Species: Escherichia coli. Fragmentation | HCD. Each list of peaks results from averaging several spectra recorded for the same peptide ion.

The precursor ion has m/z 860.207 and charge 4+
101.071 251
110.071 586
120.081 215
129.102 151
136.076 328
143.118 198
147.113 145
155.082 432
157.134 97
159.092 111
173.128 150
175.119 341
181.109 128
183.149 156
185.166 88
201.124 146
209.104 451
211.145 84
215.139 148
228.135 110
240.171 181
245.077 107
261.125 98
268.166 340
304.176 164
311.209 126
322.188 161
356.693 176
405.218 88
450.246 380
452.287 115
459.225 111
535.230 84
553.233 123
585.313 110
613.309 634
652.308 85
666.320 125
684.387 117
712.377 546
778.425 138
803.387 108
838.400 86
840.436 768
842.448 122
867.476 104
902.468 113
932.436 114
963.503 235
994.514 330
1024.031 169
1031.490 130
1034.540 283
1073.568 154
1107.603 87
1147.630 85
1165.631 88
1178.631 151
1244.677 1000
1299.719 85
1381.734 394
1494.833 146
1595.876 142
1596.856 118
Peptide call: HALQYVQ(deam)PGLALVGDAAHTIHPLAGQGVNLGYR (prob. 0.98)
Chemical formula: C155H241N45O44
Monoisotopic mass: 3436.8004 Da
Matched intensity: 66%
Bonds covered: 17 of 32
Source protein: 3-demethoxyubiquinol 3-hydroxylase (ubiF, P75728)
Residues: 274-306
Taxon: Escherichia coli
Residues whose order the peaks leave open: H1-A2, Q7-L10, A11-L12, G14-H18, G25-Q26, G27-Y32
Assigned peaks: 175.119 y1; 778.425 y7; 963.503 y9; 1034.540 y10; 1147.630 y11; 1244.677 y12; 1381.734 y13; 1494.833 y14; 1595.876 y15; 1024.031 y20(2+); 1073.568 y21(2+); 1165.631 y23(2+); 209.104 b2; 322.188 b3; 450.246 b4; 613.309 b5; 712.377 b6; 356.693 b6(2+); 304.176 b3-18; 181.109 a2; 585.313 a5; 684.387 a6; 155.082 int. PG; 183.149 int. PL-28; 211.145 int. PL; 215.139 int. TI; 228.135 int. NL; 268.166 int. PGL; 405.218 int. LQY; 452.287 int. PGLAL; 101.071 imm Q; 110.071 imm H; 136.076 imm Y; 1596.856 y15 isotope